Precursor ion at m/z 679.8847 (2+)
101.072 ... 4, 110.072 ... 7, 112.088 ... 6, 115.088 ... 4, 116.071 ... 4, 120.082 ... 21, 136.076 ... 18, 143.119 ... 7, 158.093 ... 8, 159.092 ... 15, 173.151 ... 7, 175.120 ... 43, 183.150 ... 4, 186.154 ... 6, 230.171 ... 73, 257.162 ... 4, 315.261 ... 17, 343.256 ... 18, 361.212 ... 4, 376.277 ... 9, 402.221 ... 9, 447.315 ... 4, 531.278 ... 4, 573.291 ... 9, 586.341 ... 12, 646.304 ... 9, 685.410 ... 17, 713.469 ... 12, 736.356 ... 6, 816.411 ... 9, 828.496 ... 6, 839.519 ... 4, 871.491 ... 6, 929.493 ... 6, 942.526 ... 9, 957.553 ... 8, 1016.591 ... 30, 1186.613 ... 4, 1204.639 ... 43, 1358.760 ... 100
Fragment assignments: [(175.120, "y1+ +R"), (957.553, "y8+"), (402.221, "b2+ +(tmt)-GD"), (586.341, "b4+ +AL"), (685.410, "b5+ +V"), (871.491, "b6+ +W"), (942.526, "b7+ +A"), (158.093, "y1-NH3+"), (1358.760, "prec+"), (112.088, "immonium R-NH3"), (159.092, "immonium W"), (230.171, "cleaved tag")]
Candidates: {"(tmt)-GDALVWALER": 0.99}
Mods: a TMT 6/10/11-plex tag on the N-terminus; Monoisotopic mass: 1357.7557 Da; Error: -0.6 ppm; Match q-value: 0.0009; Taxon: Cupriavidus necator

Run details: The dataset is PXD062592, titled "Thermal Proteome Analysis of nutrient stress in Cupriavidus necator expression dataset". Species of origin: Cupriavidus necator H16. Sample conditions: strain: H16; material: cells. The peptides result from digestion with trypsin. The experiment used Q Exactive as its mass spectrometer. The peak lists were processed by MaxQuant, which moves fragments of known charge to their 1+ m/z.